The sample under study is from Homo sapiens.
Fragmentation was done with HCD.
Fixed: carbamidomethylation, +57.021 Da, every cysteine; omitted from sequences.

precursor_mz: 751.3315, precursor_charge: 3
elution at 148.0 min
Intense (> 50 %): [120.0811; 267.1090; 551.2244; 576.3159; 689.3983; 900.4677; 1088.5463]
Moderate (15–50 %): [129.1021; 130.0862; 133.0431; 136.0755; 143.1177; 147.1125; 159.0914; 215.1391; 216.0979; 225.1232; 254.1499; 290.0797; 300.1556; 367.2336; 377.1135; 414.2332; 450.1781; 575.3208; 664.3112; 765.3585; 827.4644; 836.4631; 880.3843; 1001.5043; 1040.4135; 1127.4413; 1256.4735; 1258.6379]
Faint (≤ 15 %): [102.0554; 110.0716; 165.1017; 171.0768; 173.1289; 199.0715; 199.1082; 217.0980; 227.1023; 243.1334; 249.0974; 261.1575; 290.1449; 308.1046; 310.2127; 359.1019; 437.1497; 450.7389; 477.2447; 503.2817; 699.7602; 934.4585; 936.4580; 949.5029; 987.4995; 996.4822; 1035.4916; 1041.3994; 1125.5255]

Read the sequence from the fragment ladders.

The precursor sits at m/z 751.3315 with charge 3+, so the neutral mass is 2250.973 Da.

Take water plus a proton (19.018) as the start and read the y series from the C-terminus:
y2 290.1449: +271.1271 = a gap (could be D + R, in either order)
y3 450.1781: +160.0332 = C(+57.02)
y4 551.2244: +101.0463 = T
y5 664.3112: +113.0868 = L/I
y6 765.3585: +101.0473 = T
y7 880.3843: +115.0258 = D
y8 1040.4135: +160.0292 = C(+57.02)
y9 1127.4413: +87.0278 = S
y10 1256.4735: +129.0322 = E
MH+ minus the last y ion: 995.51 = a gap (residues unknown)

From the N-terminus, the b series, with one proton (1.007) as its origin:
b2 267.1090: +266.1017 = a gap (could be E + H, in either order)
b4 477.2447: +210.1357 = a gap (could be L/I + P, in either order)
b5 576.3159: +99.0712 = V
b6 689.3983: +113.0824 = L/I
b7 836.4631: +147.0648 = F
b8 996.4822: +160.0191 = C(+57.02)
b9 1125.5255: +129.0433 = E

Result: {266.1017}{210.1357}VLFCESCDTLTC{271.1271}, incomplete where a mass is shown. L stands for leucine or isoleucine, which have the same mass.

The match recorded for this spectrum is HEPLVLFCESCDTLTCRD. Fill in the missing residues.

266.1017 Da is HE, whose residues add up to 266.102.
210.1357 Da is PL, whose residues add up to 210.137.
271.1271 Da is RD, whose residues add up to 271.128.
Calculated mass 2250.971 Da; observed 2250.973 Da.

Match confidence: firm, 99%
Ions assigned: 102.0554 E immonium, 110.0716 H immonium, 120.0811 F immonium, 133.0431 C(cam) immonium, 199.1082 internal EP-CO, 215.1391 internal TL, 227.1023 internal EP, 249.0974 b2-H2O, 261.1575 internal LF, 267.1090 b2, 290.0797 internal CE, 290.1449 y2, 308.1046 internal FC, 310.2127 internal PLV, 359.1019 internal CES-H2O, 377.1135 internal CES, 437.1497 internal FCE, 450.1781 y3, 477.2447 b4, 551.2244 y4, 576.3159 b5, 664.3112 y5, 689.3983 b6, 699.7602 y11-H2O++, 765.3585 y6, 836.4631 b7, 880.3843 y7, 996.4822 b8, 1040.4135 y8, 1125.5255 b9, 1127.4413 y9, 1256.4735 y10